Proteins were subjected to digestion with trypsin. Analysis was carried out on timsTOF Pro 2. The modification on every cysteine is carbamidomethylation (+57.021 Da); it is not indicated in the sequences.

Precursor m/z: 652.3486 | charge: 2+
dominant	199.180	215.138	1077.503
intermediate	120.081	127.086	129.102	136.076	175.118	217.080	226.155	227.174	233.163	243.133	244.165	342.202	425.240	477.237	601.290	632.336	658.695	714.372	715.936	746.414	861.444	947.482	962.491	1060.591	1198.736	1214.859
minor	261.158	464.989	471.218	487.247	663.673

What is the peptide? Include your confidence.
LLDTFINQDPK (99%)

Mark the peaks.
244.165 y2 | 487.247 y4 | 601.290 y5 | 714.372 y6 | 861.444 y7 | 962.491 y8 | 1077.503 y9 | 227.174 b2 | 342.202 b3 | 129.102 y1-H2O | 226.155 y2-H2O | 425.240 b4-H2O | 199.180 a2 | 217.080 int(DT) | 233.163 int(FI-CO) | 261.158 int(FI) | 471.218 int(INQD) | 120.081 immonium F

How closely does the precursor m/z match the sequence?
Against the calculated m/z of 652.3483, the error is +0.5 ppm.

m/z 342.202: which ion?
The ion b3 accounts for m/z 342.202: the first 3 residues (LLD), charge 1+.